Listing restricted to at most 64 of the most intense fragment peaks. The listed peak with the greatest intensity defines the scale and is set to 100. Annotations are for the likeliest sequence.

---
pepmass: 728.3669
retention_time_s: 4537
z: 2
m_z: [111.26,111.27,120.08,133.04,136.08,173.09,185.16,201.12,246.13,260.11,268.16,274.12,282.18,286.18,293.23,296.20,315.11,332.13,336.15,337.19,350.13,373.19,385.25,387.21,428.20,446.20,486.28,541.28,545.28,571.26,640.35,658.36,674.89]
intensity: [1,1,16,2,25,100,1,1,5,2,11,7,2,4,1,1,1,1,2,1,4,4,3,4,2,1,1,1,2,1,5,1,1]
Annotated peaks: y3 (336.15); b2 (173.09); b3 (286.18); b4 (385.25); b5 (545.28); b6 (658.36); b3-H2O (268.16); b6-H2O (640.35); int(IS) (201.12); int(C[Carbamidomethyl]L-CO) (246.13); int(VC[Carbamidomethyl]) (260.11); int(C[Carbamidomethyl]L) (274.12); int(SDF-H2O) (332.13); int(SDF) (350.13); int(LVC[Carbamidomethyl]) (373.19); int(C[Carbamidomethyl]LI) (387.21); int(LVC[Carbamidomethyl]L) (486.28); imm(F) (120.08); imm(C(cam)) (133.04); imm(Y) (136.08)
Top candidate: ATLVC[Carbamidomethyl]LISDFYPG
Assignment confidence: 99%
Modified residues: carbamidomethylation on C5
Molecular formula: C67H102N14O20S
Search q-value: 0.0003
Measured neutral mass: 1454.719 Da
Order taken from the database: A1-T2, I7-F10, Y11-G13

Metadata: Source organism: Homo sapiens. Experimental condition: material: skin, inner arm (sun-protected); extract: cellular fraction (NaCl/CHAPS). Digested with trypsin. Instrument of acquisition: LTQ Orbitrap Velos.